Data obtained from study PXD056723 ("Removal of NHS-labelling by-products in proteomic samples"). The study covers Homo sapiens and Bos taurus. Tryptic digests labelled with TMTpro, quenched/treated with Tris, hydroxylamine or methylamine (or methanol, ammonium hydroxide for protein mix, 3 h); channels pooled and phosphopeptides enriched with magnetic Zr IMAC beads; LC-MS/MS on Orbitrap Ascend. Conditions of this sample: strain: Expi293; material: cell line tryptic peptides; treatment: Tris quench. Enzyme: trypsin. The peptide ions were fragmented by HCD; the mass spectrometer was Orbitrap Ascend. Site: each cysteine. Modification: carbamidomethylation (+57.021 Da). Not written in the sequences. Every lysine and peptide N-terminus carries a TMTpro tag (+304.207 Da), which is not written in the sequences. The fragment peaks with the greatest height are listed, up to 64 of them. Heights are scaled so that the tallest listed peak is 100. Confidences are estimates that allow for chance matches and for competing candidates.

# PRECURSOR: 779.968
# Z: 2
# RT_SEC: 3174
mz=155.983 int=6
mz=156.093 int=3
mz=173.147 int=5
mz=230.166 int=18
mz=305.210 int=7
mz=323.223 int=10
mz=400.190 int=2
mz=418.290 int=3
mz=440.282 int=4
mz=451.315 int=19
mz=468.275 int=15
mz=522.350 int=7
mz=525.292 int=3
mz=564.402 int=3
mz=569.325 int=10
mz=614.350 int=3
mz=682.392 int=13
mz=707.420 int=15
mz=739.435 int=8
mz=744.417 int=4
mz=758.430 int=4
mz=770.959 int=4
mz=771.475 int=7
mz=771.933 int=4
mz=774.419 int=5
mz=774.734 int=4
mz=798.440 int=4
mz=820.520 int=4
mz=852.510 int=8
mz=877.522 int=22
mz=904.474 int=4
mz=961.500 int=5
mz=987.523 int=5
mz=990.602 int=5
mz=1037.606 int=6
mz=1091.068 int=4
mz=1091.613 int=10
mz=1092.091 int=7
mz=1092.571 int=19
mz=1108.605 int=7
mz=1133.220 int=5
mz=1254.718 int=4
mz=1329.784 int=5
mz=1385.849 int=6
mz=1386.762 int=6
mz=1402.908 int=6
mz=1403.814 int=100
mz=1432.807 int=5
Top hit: YTIGLGQAK 99%
PTMs: only the fixed ones; Theoretical neutral mass: 1557.9376 Da; Matched intensity: 23%; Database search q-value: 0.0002; Order not fixed by the main ion series: I3-G4, G6-Q7
Matched peaks: [(451.315, "y1 +K"), (522.350, "y2 +A"), (820.520, "y5 +LGQ"), (468.275, "b1 +Y"), (569.325, "b2 +T"), (739.435, "b4 +IG"), (852.510, "b5 +L"), (1037.606, "b7 +GQ"), (1091.613, "b8-NH3"), (440.282, "a1"), (770.959, "parent-H2O^2+"), (771.475, "parent-NH3^2+")]